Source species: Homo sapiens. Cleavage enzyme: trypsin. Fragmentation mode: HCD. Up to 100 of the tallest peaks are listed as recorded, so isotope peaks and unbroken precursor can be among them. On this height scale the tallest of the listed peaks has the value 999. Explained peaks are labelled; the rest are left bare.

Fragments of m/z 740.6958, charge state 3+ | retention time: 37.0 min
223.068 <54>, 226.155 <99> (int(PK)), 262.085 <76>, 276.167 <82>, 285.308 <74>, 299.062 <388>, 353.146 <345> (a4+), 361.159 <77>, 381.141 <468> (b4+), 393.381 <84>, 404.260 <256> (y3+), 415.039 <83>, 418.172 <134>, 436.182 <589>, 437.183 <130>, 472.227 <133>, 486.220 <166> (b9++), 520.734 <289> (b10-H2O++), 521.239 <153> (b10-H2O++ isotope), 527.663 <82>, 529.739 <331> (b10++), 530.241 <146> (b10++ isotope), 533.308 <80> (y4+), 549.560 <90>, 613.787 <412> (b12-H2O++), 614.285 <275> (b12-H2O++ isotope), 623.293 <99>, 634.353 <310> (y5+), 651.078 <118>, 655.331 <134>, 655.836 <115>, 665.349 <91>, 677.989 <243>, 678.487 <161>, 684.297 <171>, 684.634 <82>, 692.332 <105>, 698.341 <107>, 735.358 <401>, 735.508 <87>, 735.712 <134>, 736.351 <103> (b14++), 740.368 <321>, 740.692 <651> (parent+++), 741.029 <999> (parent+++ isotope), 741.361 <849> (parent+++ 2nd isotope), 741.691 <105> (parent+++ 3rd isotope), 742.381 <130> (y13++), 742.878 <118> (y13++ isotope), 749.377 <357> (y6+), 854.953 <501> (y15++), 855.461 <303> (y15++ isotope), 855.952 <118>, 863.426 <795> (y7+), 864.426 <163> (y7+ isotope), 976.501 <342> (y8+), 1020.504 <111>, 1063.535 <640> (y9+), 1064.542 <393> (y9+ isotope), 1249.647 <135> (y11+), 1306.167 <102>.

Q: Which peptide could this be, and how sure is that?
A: (pyro)-QDGPMPKPHSVSLNDTETRK, probability 99%

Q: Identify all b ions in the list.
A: b4, b9, b10 and b14.

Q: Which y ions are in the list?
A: y3, y4, y5, y6, y7, y8, y9, y11, y13 and y15.